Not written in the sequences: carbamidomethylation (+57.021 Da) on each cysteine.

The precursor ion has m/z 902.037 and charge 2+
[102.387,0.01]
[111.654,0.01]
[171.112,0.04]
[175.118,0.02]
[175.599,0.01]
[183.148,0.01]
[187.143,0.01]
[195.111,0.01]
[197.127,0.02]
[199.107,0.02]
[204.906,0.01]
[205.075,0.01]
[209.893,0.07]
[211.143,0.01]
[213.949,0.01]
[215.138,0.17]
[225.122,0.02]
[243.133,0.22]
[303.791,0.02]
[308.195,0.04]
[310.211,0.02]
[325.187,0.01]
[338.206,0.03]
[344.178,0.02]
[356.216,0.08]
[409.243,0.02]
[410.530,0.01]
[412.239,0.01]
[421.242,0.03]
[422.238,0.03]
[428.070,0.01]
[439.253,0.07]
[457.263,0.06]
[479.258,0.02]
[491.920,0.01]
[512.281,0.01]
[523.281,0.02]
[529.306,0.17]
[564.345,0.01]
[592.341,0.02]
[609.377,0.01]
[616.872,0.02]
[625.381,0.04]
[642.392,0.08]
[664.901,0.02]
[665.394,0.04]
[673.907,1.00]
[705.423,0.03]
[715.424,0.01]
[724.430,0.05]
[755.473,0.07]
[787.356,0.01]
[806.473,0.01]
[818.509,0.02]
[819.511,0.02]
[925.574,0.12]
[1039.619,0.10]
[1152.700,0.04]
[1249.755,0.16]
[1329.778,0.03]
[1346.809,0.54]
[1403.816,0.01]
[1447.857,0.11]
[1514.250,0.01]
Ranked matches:
#1 ELITPPLNGLILPGVTR - 99%
Formula: C83H143N21O23 | Monoisotopic mass: 1802.0666 Da | Bond coverage: 11 of 16 | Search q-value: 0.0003 | Protein match: Branched-chain-amino-acid aminotransferase (LOC116306378, A0A6P8J2J0) | Residues: 178-194 | Precursor neutral mass: 1802.059 Da
Labelled peaks:
175.118	y1+
529.306	y5+
642.392	y6+
755.473	y7+
925.574	y9+
1039.619	y10+
1152.700	y11+
1249.755	y12+
625.381	y12++
1346.809	y13+
673.907	y13++
1447.857	y14+
724.430	y14++
243.133	b2+
356.216	b3+
457.263	b4+
512.281	y5-NH3+
616.872	y12-NH3++
1329.778	y13-NH3+
664.901	y13-H2O++
665.394	y13-NH3++
715.424	y14-H2O++
225.122	b2-H2O+
338.206	b3-H2O+
439.253	b4-H2O+
215.138	a2+
171.112	int GL
183.148	int PL-CO
195.111	int PP
199.107	int TP
211.143	int PL
308.195	int PPL
325.187	int PLN
409.243	int ITPP
422.238	int PPLN
479.258	int PPLNG
592.341	int PPLNGL

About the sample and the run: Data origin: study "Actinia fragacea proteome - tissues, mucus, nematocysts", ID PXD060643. Sample: Actinia fragacea. Recorded for this sample: extract: SDT buffer protein extract, trypsin digest. Digestion enzyme: trypsin. Analysis was carried out on Q Exactive HF.